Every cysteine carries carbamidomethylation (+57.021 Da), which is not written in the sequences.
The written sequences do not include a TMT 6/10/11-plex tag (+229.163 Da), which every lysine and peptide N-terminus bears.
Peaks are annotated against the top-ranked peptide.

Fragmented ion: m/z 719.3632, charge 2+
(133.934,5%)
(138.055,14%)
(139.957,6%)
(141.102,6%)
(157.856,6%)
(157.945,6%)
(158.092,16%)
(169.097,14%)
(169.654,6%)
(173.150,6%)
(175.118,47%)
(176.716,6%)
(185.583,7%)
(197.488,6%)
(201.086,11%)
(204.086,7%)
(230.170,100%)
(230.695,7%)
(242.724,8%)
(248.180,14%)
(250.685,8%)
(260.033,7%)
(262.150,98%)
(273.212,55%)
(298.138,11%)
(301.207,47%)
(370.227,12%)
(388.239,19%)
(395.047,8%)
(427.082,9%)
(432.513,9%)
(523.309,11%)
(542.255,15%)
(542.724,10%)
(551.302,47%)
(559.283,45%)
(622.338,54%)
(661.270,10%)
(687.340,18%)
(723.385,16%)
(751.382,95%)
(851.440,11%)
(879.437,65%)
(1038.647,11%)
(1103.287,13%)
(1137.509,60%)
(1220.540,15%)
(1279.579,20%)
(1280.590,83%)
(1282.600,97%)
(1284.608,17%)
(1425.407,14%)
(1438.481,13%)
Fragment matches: 141.102 (int. PA-28) | 158.092 (y(1)-17) | 169.097 (int. PA) | 175.118 (y(1)) | 201.086 (int. AQ(deam)) | 230.170 (tag ion) | 262.150 (y(2)) | 273.212 (a(1)) | 298.138 (int. PAE) | 301.207 (b(1)) | 370.227 (b(2)-18) | 388.239 (b(2)) | 523.309 (a(3)) | 542.255 (y(5)-17) | 551.302 (b(3)) | 559.283 (y(5)) | 622.338 (b(4)) | 687.340 (y(6)) | 723.385 (a(5)) | 751.382 (b(5)) | 851.440 (a(6)) | 879.437 (b(6)) | 1137.509 (y(10))
Leading candidate: ASYAQ(deam)QPAESR - very high, 99%
Elemental formula: C58[13C]4H97N16[15N]O22
Error: +1.4 ppm
Matched intensity: 66%
Bond coverage: 8 of 10
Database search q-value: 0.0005
Protein's organism: Homo sapiens
Order not shown by the fragments: P7-E9

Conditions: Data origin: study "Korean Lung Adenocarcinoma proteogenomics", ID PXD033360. This sample is of Homo sapiens origin. Sample details: material: lung tissue; clinical group: never-smoker lung adenocarcinoma without EGFR or ALK alteration; extract: tryptic peptides, high-pH reversed-phase fraction, global proteome; fraction: 13. Digestion: trypsin. Run on Q Exactive, fragmented with HCD.